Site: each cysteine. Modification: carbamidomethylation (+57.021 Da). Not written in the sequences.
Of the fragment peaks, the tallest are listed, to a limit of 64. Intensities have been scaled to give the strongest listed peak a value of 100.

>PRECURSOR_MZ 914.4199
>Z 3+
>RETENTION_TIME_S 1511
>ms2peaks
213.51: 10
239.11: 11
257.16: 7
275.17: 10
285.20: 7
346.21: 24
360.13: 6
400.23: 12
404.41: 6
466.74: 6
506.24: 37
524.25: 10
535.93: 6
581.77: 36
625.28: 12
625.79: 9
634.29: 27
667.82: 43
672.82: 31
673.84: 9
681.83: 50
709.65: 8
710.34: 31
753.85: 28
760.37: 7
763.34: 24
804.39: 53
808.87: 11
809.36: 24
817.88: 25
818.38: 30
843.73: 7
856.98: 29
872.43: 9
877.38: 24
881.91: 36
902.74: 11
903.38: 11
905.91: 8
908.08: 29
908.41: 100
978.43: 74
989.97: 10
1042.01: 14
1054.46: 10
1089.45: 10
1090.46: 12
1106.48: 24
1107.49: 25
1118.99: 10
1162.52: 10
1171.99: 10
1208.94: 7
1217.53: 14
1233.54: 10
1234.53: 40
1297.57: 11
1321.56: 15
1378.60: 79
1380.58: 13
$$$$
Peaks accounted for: 275.17 y2 +QK; 346.21 y3 +A; 506.24 y4 +C; 634.29 y5 +Q; 763.34 y6 +E; 877.38 y7 +N; 978.43 y8 +T; 1106.48 y9 +Q; 1234.53 y10 +Q; 1321.56 y11 +S; 1378.60 y12 +G; 285.20 b2 +RK; 400.23 b3 +D; 804.39 b7; 466.74 b8^2+ +K; 524.25 b9^2+ +D; 1162.52 b10 +D; 581.77 b10^2+; 625.28 b11^2+ +S; 681.83 b12^2+ +L; 710.34 b13^2+ +G; 753.85 b14^2+ +S; 817.88 b15^2+ +Q; 881.91 b16^2+ +Q; 1233.54 b22^2+; 1297.57 b23^2+ +Q; 257.16 y2-H2O; 1089.45 y9-NH3; 1217.53 y10-NH3; 672.82 b12-H2O^2+; 808.87 b15-H2O^2+; 809.36 b15-NH3^2+; 908.08 parent-H2O^3+; 908.41 parent-NH3^3+; 360.13 internal QCA; 818.38 b15^2+ isotope; 1090.46 y9-NH3 isotope; 1107.49 y9 isotope
Proposed peptide: RKDTTSDKDDSLGSQQTNEQCAQK with an M+1 precursor
Estimated confidence: very likely
Modified residues: only the fixed ones; Formula: C106H178N36O47S; Share of listed intensity explained: 80%; Neutral mass: 2740.238 Da (M+1 peak); Order not fixed by the main ion series: R1-K2, T4-D7

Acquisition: The sample was sourced from Homo sapiens. enzyme=trypsin. For these spectra the fragmentation method was HCD.